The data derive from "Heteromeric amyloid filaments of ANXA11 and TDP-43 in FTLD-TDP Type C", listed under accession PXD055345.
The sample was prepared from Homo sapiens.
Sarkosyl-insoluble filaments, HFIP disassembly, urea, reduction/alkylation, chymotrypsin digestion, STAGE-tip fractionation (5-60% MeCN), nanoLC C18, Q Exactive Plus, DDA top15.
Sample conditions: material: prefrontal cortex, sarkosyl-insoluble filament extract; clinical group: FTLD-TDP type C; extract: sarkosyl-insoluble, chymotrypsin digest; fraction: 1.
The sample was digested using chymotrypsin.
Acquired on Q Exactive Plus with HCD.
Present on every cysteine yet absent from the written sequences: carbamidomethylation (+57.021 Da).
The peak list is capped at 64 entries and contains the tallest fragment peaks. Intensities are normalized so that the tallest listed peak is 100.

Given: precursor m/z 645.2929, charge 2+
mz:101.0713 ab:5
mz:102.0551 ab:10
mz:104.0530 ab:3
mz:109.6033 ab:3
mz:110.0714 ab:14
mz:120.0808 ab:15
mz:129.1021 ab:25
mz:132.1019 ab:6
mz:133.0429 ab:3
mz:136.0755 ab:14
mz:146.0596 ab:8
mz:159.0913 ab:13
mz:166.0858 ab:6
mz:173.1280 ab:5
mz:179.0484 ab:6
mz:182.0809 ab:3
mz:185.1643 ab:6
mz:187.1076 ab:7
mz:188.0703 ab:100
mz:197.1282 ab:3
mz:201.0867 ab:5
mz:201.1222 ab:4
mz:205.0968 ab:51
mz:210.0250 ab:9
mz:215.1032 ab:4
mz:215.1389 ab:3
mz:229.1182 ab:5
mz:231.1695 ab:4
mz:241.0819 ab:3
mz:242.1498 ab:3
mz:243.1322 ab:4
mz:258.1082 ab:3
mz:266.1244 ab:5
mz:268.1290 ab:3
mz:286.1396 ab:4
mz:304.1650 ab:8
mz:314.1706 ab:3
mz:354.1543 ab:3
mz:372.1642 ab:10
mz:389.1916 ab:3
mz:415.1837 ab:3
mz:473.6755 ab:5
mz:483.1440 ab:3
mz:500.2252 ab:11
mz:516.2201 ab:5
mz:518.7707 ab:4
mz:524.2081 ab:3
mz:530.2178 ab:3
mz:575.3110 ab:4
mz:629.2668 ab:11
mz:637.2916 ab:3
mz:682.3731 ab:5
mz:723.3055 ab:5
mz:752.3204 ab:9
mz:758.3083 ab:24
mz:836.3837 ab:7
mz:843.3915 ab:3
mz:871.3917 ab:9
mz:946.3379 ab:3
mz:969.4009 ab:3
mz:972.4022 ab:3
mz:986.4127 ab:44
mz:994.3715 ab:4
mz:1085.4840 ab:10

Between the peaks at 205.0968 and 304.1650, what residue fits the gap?
The observed gap, 99.0682, agrees with the residue mass of valine (V), 99.0684.

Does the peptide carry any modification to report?
Modifications to report: none.

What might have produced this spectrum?
1) AYHQEEIDVW [0.99]

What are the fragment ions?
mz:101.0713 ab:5 immonium Q
mz:102.0551 ab:10 immonium E
mz:104.0530 ab:3 ?
mz:109.6033 ab:3 ?
mz:110.0714 ab:14 immonium H
mz:120.0808 ab:15 ?
mz:129.1021 ab:25 ?
mz:132.1019 ab:6 ?
mz:133.0429 ab:3 ?
mz:136.0755 ab:14 immonium Y
mz:146.0596 ab:8 ?
mz:159.0913 ab:13 immonium W
mz:166.0858 ab:6 ?
mz:173.1280 ab:5 ?
mz:179.0484 ab:6 ?
mz:182.0809 ab:3 ?
mz:185.1643 ab:6 ?
mz:187.1076 ab:7 ?
mz:188.0703 ab:100 ?
mz:197.1282 ab:3 ?
mz:201.0867 ab:5 ?
mz:201.1222 ab:4 ?
mz:205.0968 ab:51 y1
mz:210.0250 ab:9 ?
mz:215.1032 ab:4 ?
mz:215.1389 ab:3 ?
mz:229.1182 ab:5 ?
mz:231.1695 ab:4 ?
mz:241.0819 ab:3 ?
mz:242.1498 ab:3 ?
mz:243.1322 ab:4 ?
mz:258.1082 ab:3 ?
mz:266.1244 ab:5 ?
mz:268.1290 ab:3 ?
mz:286.1396 ab:4 ?
mz:304.1650 ab:8 y2
mz:314.1706 ab:3 ?
mz:354.1543 ab:3 b3-H2O
mz:372.1642 ab:10 b3
mz:389.1916 ab:3 ?
mz:415.1837 ab:3 ?
mz:473.6755 ab:5 ?
mz:483.1440 ab:3 ?
mz:500.2252 ab:11 b4
mz:516.2201 ab:5 ?
mz:518.7707 ab:4 ?
mz:524.2081 ab:3 internal-HQEE
mz:530.2178 ab:3 ?
mz:575.3110 ab:4 ?
mz:629.2668 ab:11 b5
mz:637.2916 ab:3 ?
mz:682.3731 ab:5 ?
mz:723.3055 ab:5 ?
mz:752.3204 ab:9 ?
mz:758.3083 ab:24 b6
mz:836.3837 ab:7 ?
mz:843.3915 ab:3 a7
mz:871.3917 ab:9 b7
mz:946.3379 ab:3 ?
mz:969.4009 ab:3 b8-NH3
mz:972.4022 ab:3 ?
mz:986.4127 ab:44 b8
mz:994.3715 ab:4 ?
mz:1085.4840 ab:10 b9

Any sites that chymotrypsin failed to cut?
1 (after Y2).

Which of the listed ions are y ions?
y1 and y2.